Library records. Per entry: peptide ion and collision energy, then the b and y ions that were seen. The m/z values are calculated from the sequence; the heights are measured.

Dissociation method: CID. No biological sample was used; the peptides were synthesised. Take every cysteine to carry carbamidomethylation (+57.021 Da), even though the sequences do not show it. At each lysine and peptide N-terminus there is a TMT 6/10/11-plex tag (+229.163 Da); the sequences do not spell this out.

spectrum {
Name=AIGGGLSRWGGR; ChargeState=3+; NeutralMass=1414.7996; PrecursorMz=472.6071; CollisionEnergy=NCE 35
Peak m/z,norm. int.,assignment
175.119,0.110,y1
232.140,0.030,y2
238.124,0.010,y4^2
289.162,0.210,y3
301.207,0.200,b1
316.175,0.030,y5^2
359.691,0.050,y6^2
414.291,0.190,b2
416.233,0.030,y7^2
444.744,0.050,y8^2
475.241,0.120,y4
501.765,0.160,y10^2
528.334,0.200,b4
558.307,0.420,y11^2
564.330,0.060,b9^2
585.356,1.000,b5
592.841,0.190,b10^2
621.351,0.510,b11^2
631.342,0.940,y5
698.440,0.290,b6
718.374,0.010,y6
785.472,0.080,b7
}

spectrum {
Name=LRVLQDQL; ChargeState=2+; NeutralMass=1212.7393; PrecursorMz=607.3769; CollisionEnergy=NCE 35
Peak m/z,norm. int.,assignment
356.258,0.010,b4^2
420.287,0.050,b5^2
477.800,1.000,b6^2
499.355,0.010,b2
541.830,0.380,b7^2
711.508,0.030,b4
839.566,0.030,b5
871.500,0.010,y7
954.593,0.030,b6
}

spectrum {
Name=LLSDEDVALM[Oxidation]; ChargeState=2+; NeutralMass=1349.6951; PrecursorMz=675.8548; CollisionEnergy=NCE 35
Peak m/z,norm. int.,assignment
279.137,0.290,y2
343.254,0.040,b1
350.174,0.310,y3
449.243,0.040,y4
456.338,0.030,b2
543.370,0.110,b3
564.270,0.030,y5
658.397,0.070,b4
787.440,0.030,b5
808.339,0.040,y7
895.371,0.010,y8
902.467,0.090,b6
1001.535,0.710,b7
1008.455,0.030,y9
1072.572,0.860,b8
1185.656,1.000,b9
}

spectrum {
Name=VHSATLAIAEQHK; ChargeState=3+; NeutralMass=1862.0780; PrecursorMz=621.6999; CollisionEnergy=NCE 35
Peak m/z,norm. int.,assignment
257.171,0.051,y2^2
312.687,0.128,b4^2
329.239,0.026,b1
363.211,0.051,b5^2
376.276,0.256,y1
419.753,0.154,b6^2
421.240,0.077,y5^2
455.271,1.000,b7^2
466.298,0.051,b2
477.782,0.051,y6^2
511.813,0.256,b8^2
513.335,0.385,y2
547.332,0.308,b9^2
611.853,0.103,b10^2
624.367,0.051,b4
641.393,0.077,y3
675.883,0.077,b11^2
744.412,0.128,b12^2
767.931,0.103,y12^2
770.436,0.103,y4
838.498,0.026,b6
841.473,0.154,y5
909.536,0.103,b7
1022.620,0.051,b8
1093.657,0.026,b9
1222.699,0.026,b10
}

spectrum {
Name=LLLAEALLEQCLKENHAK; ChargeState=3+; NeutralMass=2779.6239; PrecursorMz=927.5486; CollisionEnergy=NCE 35
Peak m/z,norm. int.,assignment
343.254,0.484,b1
376.276,0.742,y1
447.313,0.355,y2
456.338,0.484,b2
569.422,0.677,b3
584.372,0.129,y3
592.861,0.161,y6^2
640.460,0.387,b4
649.403,0.097,y7^2
698.415,0.516,y4
729.419,0.194,y8^2
769.502,0.194,b5
793.448,0.613,y9^2
827.457,0.581,y5
840.539,1.000,b6
857.969,0.516,y10^2
914.511,0.258,y11^2
953.623,0.484,b7
971.053,0.258,y12^2
977.594,0.290,b13^2
1006.572,0.419,y13^2
1042.115,0.097,b14^2
1066.707,0.323,b8
1071.093,0.484,y14^2
1099.137,0.290,b15^2
1106.612,0.516,y15^2
1163.154,0.226,y16^2
1167.666,0.387,b16^2
1184.715,0.290,y6
1195.750,0.161,b9
1203.185,0.548,b17^2
1219.696,0.419,y17^2
1297.799,0.161,y7
1323.808,0.194,b10
1457.830,0.065,y8
1483.839,0.097,b11
1714.931,0.065,y10
}

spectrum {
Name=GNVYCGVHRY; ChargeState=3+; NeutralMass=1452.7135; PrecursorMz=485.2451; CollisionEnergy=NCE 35
Peak m/z,norm. int.,assignment
182.081,0.060,y1
238.124,0.100,y3^2
287.192,0.050,b1
316.169,0.100,y5^2
338.182,0.160,y2
396.185,0.340,y6^2
401.235,0.170,b2
475.241,0.610,y3
477.716,0.110,y7^2
500.303,1.000,b3
527.250,0.010,y8^2
558.777,0.080,b8^2
574.310,0.110,y4
584.272,0.010,y9^2
631.331,0.630,y5
636.827,0.100,b9^2
663.366,0.490,b4
791.362,0.450,y6
823.397,0.040,b5
880.418,0.120,b6
954.425,0.020,y7
979.487,0.050,b7
}

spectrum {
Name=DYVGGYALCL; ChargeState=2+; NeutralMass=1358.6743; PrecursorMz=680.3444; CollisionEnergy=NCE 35
Peak m/z,norm. int.,assignment
292.133,0.310,y2
345.197,0.220,b1
405.217,0.170,y3
476.254,0.160,y4
508.260,0.020,b2
607.329,0.110,b3
639.317,0.030,y5
664.350,0.040,b4
696.339,0.010,y6
721.372,0.040,b5
753.360,0.080,y7
852.428,0.030,y8
884.435,0.460,b6
955.472,0.280,b7
1015.492,0.030,y9
1068.556,1.000,b8
1228.587,0.020,b9
}